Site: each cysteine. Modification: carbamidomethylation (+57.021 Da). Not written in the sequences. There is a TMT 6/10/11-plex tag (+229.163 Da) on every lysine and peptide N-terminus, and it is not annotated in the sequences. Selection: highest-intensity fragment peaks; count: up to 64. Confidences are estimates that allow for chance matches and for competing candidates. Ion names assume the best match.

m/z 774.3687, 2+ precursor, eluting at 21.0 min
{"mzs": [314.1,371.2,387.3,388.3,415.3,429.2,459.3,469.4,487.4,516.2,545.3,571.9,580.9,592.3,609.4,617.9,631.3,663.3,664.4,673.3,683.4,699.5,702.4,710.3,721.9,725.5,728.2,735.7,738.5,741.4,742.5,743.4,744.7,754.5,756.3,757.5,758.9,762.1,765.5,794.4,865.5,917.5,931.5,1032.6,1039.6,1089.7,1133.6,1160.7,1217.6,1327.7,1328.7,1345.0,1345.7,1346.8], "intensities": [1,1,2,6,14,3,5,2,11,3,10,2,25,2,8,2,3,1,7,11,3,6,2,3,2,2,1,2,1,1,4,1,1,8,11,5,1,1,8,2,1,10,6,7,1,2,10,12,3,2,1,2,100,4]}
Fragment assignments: y4 (388.3), y5 +A (459.3), y6 +G (516.2), y7 +D (631.3), y8 +Y (794.4), y12 (1133.6), b2 +GQ (415.3), b5 +PGN (683.4), b6 +A (754.5), b7 +Y (917.5), b8 +D (1032.6), b9 +G (1089.7), b10 +A (1160.7), b11 +G (1217.6), b12 +Q (1345.7), b12-H2O (1327.7), prec-H2O^2+ (765.5), b12 13C (1346.8)
Plausible peptides:
#1 GQPGNAYDGAGQPS: 0.99
PTMs: only the fixed ones
Elemental formula: C62[13C]4H99N18[15N]O24
Precursor mass error: +0.9 ppm
Explained intensity: 59%
Cleavages seen: 9 of 13
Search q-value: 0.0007
Source protein: RNA-binding protein 14 (RBM14, Q96PK6)
Protein positions: 542-555
Organism: Homo sapiens
Specificity: one end was not made by the enzyme
Residues the ladder does not order: G1-Q2, P3-N5, P13-S14

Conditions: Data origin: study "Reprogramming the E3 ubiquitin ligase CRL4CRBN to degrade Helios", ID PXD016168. Biological source: Homo sapiens. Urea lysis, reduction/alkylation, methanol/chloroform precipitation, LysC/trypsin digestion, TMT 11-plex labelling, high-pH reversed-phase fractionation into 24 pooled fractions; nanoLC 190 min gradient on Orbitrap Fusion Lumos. Sample details: run type: fraction series; strain: Jurkat; material: cells; health: T-cell acute lymphoblastic leukemia cell line; time: 4 hours; tmt channels: vehicle (DMSO) x3, ALV1 1 µM, ALV2 1 µM; fraction: 14. Cleaved with trypsin. Instrument used: Orbitrap Fusion Lumos. Fragmentation used: CID. The fragment scans are low resolution (about ±0.5 m/z).